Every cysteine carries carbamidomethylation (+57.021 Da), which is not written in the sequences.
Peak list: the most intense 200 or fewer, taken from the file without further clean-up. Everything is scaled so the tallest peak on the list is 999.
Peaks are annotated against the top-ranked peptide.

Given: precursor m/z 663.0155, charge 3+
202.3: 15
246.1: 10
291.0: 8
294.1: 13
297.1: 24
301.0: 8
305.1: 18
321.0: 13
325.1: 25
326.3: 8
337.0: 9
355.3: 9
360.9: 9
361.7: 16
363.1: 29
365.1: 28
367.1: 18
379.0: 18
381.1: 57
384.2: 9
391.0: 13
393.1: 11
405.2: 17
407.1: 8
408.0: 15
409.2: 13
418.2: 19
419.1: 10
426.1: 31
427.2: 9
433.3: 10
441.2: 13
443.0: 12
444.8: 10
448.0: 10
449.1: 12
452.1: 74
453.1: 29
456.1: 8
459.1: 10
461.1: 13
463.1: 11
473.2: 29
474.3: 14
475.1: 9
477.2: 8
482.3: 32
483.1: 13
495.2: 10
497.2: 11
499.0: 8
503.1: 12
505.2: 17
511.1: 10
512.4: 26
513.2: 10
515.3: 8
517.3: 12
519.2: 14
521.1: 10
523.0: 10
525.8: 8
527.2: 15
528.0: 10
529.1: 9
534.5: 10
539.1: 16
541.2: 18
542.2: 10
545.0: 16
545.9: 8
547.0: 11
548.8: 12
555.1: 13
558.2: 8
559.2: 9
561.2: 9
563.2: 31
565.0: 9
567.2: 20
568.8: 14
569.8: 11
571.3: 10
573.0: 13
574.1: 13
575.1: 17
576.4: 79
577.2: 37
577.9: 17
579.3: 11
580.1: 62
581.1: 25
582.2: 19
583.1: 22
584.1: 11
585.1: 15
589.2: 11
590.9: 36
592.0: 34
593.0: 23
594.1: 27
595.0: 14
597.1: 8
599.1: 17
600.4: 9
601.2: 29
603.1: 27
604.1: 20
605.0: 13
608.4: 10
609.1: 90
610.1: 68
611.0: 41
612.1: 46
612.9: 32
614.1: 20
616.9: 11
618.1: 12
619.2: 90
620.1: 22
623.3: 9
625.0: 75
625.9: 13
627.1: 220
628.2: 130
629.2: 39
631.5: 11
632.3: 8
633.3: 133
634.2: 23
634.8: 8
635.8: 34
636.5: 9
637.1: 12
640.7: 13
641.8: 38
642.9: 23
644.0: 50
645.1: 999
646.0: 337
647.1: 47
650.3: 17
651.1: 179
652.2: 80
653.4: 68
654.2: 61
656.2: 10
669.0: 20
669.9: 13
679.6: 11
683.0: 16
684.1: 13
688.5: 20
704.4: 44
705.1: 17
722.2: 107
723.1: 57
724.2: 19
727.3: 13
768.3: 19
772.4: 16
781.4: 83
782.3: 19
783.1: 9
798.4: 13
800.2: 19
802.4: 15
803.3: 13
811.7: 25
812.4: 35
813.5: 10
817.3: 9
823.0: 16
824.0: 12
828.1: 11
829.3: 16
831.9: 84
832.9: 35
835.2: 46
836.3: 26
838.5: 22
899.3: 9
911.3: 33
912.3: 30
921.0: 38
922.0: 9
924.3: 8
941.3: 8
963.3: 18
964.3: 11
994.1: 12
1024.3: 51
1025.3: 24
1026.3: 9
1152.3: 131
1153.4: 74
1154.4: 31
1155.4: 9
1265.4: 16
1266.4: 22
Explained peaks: 365.1 = y3 +AM[+15.9949]K | 452.1 = y4 +S | 580.1 = y5 +Q | 651.1 = y6 +A | 722.2 = y7 +A | 835.2 = y8 +I | 781.4 = y14++ | 831.9 = y15++ +T | 325.1 = b4 | 426.1 = b5 +T | 612.1 = b6 +W | 911.3 = b9 +ADL | 1024.3 = b10 +I | 1152.3 = b11 +Q | 633.3 = b12++ +I | 427.2 = b5 isotope | 453.1 = y4 isotope | 581.1 = y5 isotope | 652.2 = y6 isotope | 723.1 = y7 isotope | 836.3 = y8 isotope | 1025.3 = b10 isotope | 1153.4 = b11 isotope
Proposed sequence: GGPITWADLIQIAAQSAM[+15.9949]K
Reliability: 0.99
Modified residues: oxidation on M18; Precursor error: +0.1 ppm; Explained intensity: 22%; Bond coverage: 11 of 18; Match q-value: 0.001; From protein: Plant heme peroxidase family profile domain-containing protein (KP509_09G055900, A0A8T2U0F1); Protein's organism: Ceratopteris richardii; Precursor neutral mass: 1986.025 Da; Residues the ladder does not order: G1-I4, A7-L9, A17-K19

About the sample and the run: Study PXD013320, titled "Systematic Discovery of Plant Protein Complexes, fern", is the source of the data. The biological source of the sample is Ceratopteris richardii. Protease for the digest: trypsin. Spectra from Orbitrap Fusion. MS2 resolution: low (0.5 m/z tolerance).